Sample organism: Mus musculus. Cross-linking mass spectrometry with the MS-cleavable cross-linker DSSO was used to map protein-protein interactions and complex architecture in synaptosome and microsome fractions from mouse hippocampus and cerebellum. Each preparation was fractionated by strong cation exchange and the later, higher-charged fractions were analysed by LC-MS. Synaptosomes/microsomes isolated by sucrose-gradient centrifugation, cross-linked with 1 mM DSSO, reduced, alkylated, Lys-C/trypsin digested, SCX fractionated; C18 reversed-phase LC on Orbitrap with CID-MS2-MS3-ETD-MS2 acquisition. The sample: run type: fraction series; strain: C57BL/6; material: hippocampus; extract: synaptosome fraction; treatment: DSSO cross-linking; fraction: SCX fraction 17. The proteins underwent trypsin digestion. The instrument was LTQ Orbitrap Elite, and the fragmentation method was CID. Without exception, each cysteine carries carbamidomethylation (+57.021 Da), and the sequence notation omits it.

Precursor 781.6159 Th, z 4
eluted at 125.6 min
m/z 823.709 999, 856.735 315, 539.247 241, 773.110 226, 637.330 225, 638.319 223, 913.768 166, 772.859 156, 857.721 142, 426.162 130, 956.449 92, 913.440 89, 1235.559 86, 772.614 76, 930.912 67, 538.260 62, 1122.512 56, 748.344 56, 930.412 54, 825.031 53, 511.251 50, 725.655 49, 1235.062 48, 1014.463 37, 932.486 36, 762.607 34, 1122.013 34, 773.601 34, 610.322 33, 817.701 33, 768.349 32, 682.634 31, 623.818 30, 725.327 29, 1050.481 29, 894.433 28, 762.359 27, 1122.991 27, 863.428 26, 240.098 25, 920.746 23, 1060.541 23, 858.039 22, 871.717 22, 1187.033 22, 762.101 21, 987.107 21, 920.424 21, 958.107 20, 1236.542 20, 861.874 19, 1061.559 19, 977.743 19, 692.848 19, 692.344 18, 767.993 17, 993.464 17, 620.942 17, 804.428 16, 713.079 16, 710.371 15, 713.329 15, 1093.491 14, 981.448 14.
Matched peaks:
  804.428 y6
  932.486 y7
  1060.541 y8
  623.818 y9^2
  692.344 y10^2
  1014.463 y15^2
  1093.491 y17^2
  1122.013 y18^2
  748.344 y18^3
  1235.062 y20^2
  823.709 y20^3
  856.735 y21^3
  894.433 y22^3
  913.440 y23^3
  956.449 y24^3
  240.098 b2-NH3
  426.162 b4-NH3
  538.260 b5-H2O
  539.247 b5-NH3
  637.330 b6-H2O
  638.319 b6-NH3
  863.428 b8-H2O
  861.874 b16-H2O^2
  930.412 b17-H2O^2
  930.912 b17-NH3^2
  692.848 y10^2 M+1
  913.768 y23^3 M+1
  1122.512 y18^2 M+1
  1235.559 y20^2 M+1
Top hit: QQEGLVPEGSADEERDHWQQFYFLSK
Assignment confidence: 99%
PTMs: none
Formula: C139H199N37O46
Precursor mass error: -0.8 ppm
Bond coverage: 13 of 25
Protein match: F-box only protein 2 (Fbxo2, Q80UW2)
Location: 97-122
Neutral mass: 3122.434 Da
Specificity: one end was not made by the enzyme